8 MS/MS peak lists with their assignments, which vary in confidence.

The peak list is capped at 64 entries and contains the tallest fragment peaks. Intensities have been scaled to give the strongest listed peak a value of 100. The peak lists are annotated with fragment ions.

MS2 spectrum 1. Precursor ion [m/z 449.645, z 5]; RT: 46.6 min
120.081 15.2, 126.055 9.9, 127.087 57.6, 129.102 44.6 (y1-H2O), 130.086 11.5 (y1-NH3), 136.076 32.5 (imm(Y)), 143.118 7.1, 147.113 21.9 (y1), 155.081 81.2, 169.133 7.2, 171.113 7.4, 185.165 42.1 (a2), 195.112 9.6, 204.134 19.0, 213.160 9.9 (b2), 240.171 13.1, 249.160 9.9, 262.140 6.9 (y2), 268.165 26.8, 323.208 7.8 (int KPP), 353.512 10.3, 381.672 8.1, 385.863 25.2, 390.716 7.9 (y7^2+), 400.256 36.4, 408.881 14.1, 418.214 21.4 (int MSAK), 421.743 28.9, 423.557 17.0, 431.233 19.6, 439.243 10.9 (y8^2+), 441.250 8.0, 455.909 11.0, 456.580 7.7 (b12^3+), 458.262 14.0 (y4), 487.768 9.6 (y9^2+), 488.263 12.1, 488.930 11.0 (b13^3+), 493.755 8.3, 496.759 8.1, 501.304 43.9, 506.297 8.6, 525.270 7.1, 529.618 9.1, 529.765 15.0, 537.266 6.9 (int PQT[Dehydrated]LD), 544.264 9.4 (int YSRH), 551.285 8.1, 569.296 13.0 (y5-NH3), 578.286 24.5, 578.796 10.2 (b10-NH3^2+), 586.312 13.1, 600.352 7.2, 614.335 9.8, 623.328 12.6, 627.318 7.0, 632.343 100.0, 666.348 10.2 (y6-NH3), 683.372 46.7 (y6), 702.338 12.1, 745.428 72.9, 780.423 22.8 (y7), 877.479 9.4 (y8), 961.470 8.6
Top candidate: VLYSRHMSAKPPPPPQT[Dehydrated]LDK [80%]; alternatively VLYSRHMSAKPPPPPQTLD[Dehydrated]K [5%]

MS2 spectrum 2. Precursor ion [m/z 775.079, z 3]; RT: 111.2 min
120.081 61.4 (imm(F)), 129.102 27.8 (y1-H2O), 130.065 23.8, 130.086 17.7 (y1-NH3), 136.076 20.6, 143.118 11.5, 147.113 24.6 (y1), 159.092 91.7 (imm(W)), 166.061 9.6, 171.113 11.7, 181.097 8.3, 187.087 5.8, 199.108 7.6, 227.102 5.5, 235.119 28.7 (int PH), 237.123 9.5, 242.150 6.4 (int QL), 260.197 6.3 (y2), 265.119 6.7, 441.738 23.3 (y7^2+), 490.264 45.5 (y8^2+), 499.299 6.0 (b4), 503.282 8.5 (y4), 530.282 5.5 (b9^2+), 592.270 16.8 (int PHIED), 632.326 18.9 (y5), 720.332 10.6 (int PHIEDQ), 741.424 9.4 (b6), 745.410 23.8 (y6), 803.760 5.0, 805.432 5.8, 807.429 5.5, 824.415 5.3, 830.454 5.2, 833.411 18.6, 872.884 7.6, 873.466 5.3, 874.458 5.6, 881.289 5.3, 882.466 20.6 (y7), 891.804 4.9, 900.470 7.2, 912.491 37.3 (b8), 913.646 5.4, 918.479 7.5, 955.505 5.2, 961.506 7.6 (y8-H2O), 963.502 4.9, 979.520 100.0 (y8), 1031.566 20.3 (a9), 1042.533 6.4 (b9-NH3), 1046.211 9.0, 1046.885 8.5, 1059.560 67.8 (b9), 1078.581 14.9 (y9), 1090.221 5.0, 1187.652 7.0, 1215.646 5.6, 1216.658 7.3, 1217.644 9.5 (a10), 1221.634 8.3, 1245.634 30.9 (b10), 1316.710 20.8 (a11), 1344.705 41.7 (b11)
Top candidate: [Carbamyl]-SVLRLEGNFWVPHIEDQLK [60%]

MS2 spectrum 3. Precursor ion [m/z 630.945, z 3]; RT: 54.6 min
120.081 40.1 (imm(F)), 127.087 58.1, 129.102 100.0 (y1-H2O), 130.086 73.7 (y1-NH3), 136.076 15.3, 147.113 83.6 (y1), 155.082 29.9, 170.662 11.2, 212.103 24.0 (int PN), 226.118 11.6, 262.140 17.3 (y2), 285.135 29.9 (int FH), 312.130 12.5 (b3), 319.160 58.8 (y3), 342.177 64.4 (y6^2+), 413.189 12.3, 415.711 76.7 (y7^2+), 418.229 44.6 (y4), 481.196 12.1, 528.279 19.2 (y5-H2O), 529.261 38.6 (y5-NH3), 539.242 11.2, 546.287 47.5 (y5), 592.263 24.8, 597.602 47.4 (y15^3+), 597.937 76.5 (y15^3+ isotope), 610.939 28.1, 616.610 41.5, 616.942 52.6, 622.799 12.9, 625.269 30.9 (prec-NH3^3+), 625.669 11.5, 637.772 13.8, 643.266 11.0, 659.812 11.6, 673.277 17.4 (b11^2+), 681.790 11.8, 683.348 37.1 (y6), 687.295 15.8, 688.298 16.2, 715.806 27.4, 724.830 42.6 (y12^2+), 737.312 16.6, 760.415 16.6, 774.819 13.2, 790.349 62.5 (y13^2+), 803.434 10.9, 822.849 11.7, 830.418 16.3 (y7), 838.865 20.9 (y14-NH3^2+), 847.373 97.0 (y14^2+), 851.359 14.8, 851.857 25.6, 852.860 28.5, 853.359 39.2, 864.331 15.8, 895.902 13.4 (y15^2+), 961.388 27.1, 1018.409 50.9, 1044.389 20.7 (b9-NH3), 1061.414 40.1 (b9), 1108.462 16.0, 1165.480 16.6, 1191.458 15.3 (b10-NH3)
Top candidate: [Carbamyl]-GPNMMRESDFHQVGDK [85%]
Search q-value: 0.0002 | Residues whose order the peaks leave open: M5-D9

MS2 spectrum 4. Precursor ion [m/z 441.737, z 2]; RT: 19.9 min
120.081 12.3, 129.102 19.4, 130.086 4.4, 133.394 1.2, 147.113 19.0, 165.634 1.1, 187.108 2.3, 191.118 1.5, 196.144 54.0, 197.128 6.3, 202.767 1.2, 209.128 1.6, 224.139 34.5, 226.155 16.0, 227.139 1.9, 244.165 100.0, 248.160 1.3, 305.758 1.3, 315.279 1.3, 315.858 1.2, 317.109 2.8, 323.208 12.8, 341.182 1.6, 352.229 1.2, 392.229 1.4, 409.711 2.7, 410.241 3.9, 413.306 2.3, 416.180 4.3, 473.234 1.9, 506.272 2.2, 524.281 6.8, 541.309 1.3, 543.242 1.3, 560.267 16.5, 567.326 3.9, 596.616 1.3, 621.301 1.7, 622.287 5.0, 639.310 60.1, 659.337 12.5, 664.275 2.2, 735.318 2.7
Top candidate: unknown

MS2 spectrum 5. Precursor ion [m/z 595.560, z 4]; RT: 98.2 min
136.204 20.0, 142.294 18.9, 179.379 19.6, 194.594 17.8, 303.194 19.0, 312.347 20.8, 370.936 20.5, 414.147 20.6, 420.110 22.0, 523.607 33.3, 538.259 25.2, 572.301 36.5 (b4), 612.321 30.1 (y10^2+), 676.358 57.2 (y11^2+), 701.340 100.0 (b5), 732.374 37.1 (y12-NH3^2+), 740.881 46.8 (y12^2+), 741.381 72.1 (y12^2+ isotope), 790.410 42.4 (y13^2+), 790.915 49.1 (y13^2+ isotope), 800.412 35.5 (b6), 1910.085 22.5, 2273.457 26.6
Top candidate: [Carbamyl]-MRLQEVVEQLARQHDNLEK [35%]

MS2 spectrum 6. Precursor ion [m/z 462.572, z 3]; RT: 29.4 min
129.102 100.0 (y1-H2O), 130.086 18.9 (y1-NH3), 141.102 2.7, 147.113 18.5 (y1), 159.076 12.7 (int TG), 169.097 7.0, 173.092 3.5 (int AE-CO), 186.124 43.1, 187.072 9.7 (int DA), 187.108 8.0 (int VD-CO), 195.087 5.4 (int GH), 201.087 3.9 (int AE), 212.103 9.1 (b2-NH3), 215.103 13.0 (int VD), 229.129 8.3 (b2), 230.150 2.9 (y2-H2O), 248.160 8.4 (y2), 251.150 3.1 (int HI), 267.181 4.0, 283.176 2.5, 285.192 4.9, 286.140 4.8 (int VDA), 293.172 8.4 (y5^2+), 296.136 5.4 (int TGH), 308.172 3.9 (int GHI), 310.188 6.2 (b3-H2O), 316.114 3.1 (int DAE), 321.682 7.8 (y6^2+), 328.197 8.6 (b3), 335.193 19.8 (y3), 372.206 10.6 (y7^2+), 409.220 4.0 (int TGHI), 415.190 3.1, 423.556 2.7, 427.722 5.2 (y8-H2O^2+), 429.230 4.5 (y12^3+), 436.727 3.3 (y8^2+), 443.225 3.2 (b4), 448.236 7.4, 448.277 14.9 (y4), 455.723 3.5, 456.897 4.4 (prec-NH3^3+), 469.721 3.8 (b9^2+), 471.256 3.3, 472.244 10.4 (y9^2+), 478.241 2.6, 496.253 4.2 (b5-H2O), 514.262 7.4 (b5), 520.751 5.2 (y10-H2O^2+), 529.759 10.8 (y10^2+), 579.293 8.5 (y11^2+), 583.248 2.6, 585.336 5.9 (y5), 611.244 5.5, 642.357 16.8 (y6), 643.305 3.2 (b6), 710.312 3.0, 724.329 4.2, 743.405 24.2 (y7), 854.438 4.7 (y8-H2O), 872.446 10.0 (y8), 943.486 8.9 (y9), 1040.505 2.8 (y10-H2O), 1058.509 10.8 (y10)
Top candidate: [Carbamyl]-GKVDAETGHISTK [90%]
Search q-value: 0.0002 | Residues whose order the peaks leave open: none

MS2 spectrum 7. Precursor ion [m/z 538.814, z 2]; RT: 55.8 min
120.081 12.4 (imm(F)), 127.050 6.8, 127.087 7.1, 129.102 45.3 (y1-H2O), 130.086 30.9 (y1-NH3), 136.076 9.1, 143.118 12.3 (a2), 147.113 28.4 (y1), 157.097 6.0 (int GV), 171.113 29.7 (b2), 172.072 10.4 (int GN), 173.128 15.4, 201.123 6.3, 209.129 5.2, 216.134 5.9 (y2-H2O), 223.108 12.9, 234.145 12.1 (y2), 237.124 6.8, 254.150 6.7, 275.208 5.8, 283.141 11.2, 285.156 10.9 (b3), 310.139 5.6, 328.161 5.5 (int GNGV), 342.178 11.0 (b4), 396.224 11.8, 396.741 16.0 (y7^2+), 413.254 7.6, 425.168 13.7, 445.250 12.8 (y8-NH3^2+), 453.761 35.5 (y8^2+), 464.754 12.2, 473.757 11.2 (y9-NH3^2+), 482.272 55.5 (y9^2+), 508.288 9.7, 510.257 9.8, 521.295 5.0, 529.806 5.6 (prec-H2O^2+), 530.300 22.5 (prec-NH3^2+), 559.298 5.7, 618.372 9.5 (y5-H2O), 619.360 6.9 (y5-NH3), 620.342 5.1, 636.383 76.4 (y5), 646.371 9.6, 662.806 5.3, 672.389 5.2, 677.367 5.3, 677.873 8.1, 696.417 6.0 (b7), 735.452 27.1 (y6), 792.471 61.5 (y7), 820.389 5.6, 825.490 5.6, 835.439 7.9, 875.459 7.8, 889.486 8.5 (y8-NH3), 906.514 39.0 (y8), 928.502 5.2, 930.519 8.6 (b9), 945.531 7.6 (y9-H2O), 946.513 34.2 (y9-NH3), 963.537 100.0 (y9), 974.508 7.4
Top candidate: LGNGVVRFSK [99%]
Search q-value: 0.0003 | Residues whose order the peaks leave open: V6-R7

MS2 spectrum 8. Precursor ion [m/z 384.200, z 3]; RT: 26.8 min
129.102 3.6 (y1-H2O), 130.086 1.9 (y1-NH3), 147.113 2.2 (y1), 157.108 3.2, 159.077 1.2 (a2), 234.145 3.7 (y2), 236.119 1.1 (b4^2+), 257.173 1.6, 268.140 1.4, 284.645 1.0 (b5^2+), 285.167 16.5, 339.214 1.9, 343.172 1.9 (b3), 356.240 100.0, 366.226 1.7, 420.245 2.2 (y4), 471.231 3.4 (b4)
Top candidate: N[Deamidated]ARQPYSVSK [40%]

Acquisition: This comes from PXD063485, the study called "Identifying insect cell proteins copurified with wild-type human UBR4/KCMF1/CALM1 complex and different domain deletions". Material from Trichoplusia ni was analysed. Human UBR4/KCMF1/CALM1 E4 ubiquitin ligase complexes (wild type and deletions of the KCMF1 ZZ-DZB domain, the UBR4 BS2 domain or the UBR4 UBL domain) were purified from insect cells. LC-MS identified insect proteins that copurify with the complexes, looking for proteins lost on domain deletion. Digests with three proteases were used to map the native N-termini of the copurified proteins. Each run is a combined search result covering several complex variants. Experimental condition: strain: High Five cells; material: purified recombinant human UBR4/KCMF1/CALM1 complex with copurified insect proteins; extract: HisTrap affinity and size-exclusion purification. The proteins were cleaved with trypsin. Instrument and fragmentation method: Orbitrap Exploris 480, HCD.